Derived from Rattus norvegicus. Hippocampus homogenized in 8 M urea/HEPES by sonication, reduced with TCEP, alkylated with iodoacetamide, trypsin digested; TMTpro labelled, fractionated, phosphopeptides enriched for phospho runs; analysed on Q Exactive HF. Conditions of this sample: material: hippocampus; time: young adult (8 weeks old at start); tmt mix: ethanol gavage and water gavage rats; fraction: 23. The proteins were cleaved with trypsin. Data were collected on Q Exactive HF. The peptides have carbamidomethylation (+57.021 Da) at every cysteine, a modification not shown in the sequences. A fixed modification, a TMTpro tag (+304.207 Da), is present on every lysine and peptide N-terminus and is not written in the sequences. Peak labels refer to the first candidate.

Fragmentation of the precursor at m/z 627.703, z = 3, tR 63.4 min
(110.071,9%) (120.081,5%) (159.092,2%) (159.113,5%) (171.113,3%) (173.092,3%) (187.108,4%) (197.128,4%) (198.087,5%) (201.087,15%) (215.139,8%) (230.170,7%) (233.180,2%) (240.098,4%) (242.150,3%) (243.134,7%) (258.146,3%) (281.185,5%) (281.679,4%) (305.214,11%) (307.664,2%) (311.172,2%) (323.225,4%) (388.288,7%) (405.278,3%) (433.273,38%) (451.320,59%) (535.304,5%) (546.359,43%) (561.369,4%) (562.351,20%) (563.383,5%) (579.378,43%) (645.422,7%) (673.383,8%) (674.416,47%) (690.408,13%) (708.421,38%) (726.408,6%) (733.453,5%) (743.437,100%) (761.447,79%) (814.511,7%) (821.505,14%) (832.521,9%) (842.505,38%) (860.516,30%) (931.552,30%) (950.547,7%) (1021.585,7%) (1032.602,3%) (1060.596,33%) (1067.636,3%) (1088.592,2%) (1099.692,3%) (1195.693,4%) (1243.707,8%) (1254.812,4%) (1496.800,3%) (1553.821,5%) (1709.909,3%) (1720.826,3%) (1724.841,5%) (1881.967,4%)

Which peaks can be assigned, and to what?
451.32: y1 +K, 579.38: y2 +Q, 708.42: y3 +E, 821.51: y4 +L, 950.55: y5 +E, 1021.59: y6 +A, 433.27: b1 +Q, 546.36: b2 +L, 674.42: b3 +Q, 761.45: b4 +S, 860.52: b5 +V, 931.55: b6 +A, 1060.60: b7 +E, 561.37: y2-H2O, 562.35: y2-NH3, 281.68: y2-NH3++, 690.41: y3-H2O, 743.44: b4-H2O, 842.51: b5-H2O, 405.28: a1, 733.45: a4, 832.52: a5, 1032.60: a7, 159.11: internal-SV-CO, 171.11: internal-VA, 173.09: internal-AE-CO, 187.11: internal-SV, 201.09: internal-AE, 215.14: internal-EL-CO, 242.15: internal-LQ, 243.13: internal-EL, 258.15: internal-SVA, 305.21: whole tag

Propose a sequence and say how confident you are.
QLQSVAELEQK, secure

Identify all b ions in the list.
b1, b2, b3, b4, b5, b6 and b7.

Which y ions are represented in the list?
y1, y2, y3, y4, y5 and y6.

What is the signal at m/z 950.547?
Peak m/z 950.547 -> y5: the last 5 residues (ELEQK), charge 1+.